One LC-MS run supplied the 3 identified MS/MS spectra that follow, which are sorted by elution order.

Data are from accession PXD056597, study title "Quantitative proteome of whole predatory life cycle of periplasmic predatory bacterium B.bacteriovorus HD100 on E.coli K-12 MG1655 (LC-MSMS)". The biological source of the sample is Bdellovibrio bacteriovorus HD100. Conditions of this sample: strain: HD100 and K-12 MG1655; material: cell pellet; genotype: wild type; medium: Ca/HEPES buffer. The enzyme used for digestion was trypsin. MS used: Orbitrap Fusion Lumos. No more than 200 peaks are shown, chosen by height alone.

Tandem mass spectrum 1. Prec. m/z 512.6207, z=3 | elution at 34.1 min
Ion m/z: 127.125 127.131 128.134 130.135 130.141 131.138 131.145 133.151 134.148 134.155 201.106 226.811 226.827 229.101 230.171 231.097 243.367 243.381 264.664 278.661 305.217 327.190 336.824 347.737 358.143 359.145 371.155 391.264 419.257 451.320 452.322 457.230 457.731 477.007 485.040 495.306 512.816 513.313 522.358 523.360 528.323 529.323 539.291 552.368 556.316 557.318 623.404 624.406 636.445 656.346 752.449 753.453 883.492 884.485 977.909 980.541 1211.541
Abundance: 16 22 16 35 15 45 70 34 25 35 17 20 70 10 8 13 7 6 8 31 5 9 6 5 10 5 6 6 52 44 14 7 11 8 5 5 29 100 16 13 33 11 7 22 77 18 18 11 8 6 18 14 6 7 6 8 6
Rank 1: [TMTpro]-NHPMEATK[TMTpro]
Match probability: 99%
Elemental formula: C54[13C]14H112N14[15N]4O19S | Theoretical neutral mass: 1534.8423 Da | Mass error: -1.3 ppm
Annotated peaks: 127.13 [reporter ion], 127.13 [reporter ion], 128.13 [reporter ion], 130.14 [reporter ion], 130.14 [reporter ion], 131.14 [reporter ion], 131.15 [reporter ion], 133.15 [reporter ion], 134.15 [reporter ion], 134.16 [reporter ion], 201.11 [internal-PM-28], 229.10 [internal-PM], 278.66 [b2^2], 305.22 [tag ion], 327.19 [b3^2], 358.14 [internal-PME], 359.15 [internal-PME isotope], 391.26 [a1], 419.26 [b1], 451.32 [y1], 452.32 [y1 isotope], 457.23 [b5^2], 528.32 [a2], 529.32 [a2 isotope], 539.29 [b2-17], 552.37 [y2], 556.32 [b2], 557.32 [b2 isotope], 623.40 [y3], 624.41 [y3 isotope], 752.45 [y4], 753.45 [y4 isotope], 883.49 [y5], 980.54 [y6]

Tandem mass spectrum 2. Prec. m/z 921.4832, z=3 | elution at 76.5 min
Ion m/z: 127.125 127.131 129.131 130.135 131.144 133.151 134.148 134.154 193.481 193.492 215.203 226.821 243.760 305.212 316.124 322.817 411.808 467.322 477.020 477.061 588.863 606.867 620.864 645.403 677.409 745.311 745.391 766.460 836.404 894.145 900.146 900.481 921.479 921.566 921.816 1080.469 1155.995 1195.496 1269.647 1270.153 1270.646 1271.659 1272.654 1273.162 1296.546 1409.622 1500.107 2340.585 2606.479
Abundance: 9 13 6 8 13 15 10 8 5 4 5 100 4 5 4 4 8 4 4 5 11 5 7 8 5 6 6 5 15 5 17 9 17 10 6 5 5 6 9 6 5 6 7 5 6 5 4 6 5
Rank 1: [TMTpro]-K[TMTpro]IM[Oxidation]NELITDEDWAEFQR
Match probability: 90%
Elemental formula: C110[13C]14H194N26[15N]4O38S | Theoretical neutral mass: 2761.4242 Da | Mass error: +1.3 ppm
Annotated peaks: 127.13 [reporter ion], 127.13 [reporter ion], 129.13 [reporter ion], 130.14 [reporter ion], 131.14 [reporter ion], 133.15 [reporter ion], 134.15 [reporter ion], 134.15 [reporter ion], 305.21 [tag ion], 620.86 [b5^2], 677.41 [b6^2], 836.40 [y6], 900.15 [prec-64^3], 900.48 [prec-64^3 isotope], 921.48 [prec^3], 921.82 [prec^3 isotope], 1080.47 [y8], 1195.50 [y9], 1296.55 [y10], 1409.62 [y11]

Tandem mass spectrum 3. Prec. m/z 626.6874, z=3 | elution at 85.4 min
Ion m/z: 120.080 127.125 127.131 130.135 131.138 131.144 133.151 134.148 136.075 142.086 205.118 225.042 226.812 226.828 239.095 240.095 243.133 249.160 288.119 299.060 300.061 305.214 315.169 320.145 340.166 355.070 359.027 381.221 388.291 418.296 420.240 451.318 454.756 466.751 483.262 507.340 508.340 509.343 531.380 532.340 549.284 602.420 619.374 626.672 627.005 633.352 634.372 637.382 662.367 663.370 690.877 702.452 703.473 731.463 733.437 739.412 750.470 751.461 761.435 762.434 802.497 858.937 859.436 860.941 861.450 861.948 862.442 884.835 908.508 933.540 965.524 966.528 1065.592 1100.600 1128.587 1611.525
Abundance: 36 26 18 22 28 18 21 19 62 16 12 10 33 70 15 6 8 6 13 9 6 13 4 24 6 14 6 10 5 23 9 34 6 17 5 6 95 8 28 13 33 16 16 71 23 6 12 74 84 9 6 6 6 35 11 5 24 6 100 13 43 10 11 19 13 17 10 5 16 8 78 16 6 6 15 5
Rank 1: [TMTpro]-DELVFGYLEGK[TMTpro]
Match probability: 99%
Elemental formula: C75[13C]14H138N14[15N]4O25 | Theoretical neutral mass: 1877.0432 Da | Mass error: -1.5 ppm
Annotated peaks: 120.08 [immonium F], 127.13 [reporter ion], 127.13 [reporter ion], 130.14 [reporter ion], 131.14 [reporter ion], 131.14 [reporter ion], 133.15 [reporter ion], 134.15 [reporter ion], 136.08 [immonium Y], 243.13 [internal-EL], 305.21 [tag ion], 420.24 [b1], 451.32 [y1], 508.34 [y2], 509.34 [y2 isotope], 549.28 [b2], 619.37 [y3-18], 634.37 [a3], 637.38 [y3], 662.37 [b3], 663.37 [b3 isotope], 733.44 [y4-17], 750.47 [y4], 761.44 [b4], 762.43 [b4 isotope], 908.51 [b5], 965.52 [b6], 966.53 [b6 isotope], 1100.60 [y7-17], 1128.59 [b7]